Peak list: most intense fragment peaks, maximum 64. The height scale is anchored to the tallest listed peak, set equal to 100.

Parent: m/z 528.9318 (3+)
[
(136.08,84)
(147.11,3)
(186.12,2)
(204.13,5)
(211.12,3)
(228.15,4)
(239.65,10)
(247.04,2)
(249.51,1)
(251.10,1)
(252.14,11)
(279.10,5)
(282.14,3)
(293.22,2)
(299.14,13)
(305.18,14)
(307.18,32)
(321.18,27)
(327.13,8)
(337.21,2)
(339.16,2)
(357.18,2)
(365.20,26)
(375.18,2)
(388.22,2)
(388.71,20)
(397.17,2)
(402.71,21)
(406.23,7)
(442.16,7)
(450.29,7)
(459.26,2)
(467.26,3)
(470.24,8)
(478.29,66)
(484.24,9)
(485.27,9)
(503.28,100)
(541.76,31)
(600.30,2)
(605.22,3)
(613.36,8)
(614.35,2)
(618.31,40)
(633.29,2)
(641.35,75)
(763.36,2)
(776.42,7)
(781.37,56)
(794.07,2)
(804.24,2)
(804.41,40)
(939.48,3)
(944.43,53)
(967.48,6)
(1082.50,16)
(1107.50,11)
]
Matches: {"ARHLYYYDPTTGK": "99%"}
Modifications: none | Matched intensity: 90% | Bonds covered: 11 of 12 | Observed mass: 1583.774 Da
Labelled peaks: y_1 147.11 | y_2 204.13 | y_3 305.18 | y_4 406.23 | y_5 503.28 | y_5(2+) 252.14 | y_6 618.31 | y_7 781.37 | y_8 944.43 | y_9 1107.50 | b_2 228.15 | b_3 365.20 | b_4 478.29 | b_4(2+) 239.65 | b_5 641.35 | b_5(2+) 321.18 | b_6 804.41 | b_6(2+) 402.71 | b_7 967.48 | b_7(2+) 484.24 | b_8 1082.50 | b_8(2+) 541.76 | y_2-H2O 186.12 | y_4-H2O 388.22 | y_5-H2O 485.27 | y_6-H2O 600.30 | y_7-H2O 763.36 | b_2-NH3 211.12 | a_3 337.21 | a_4 450.29 | a_5 613.36 | a_6 776.42 | a_7 939.48 | internal YD-CO 251.10 | internal YD 279.10 | internal YY-CO 299.14 | internal YY 327.13 | internal PTTG 357.18 | internal YYD 442.16 | internal YYYD 605.22 | imm. Y 136.08

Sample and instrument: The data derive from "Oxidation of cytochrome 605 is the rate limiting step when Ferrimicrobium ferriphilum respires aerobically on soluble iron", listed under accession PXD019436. Sample origin: Ferrimicrobium acidiphilum DSM 19497. Conditions of this sample: strain: DSM 19497; material: cells. Proteolytic enzyme: trypsin. Instrument: Orbitrap Fusion, HCD.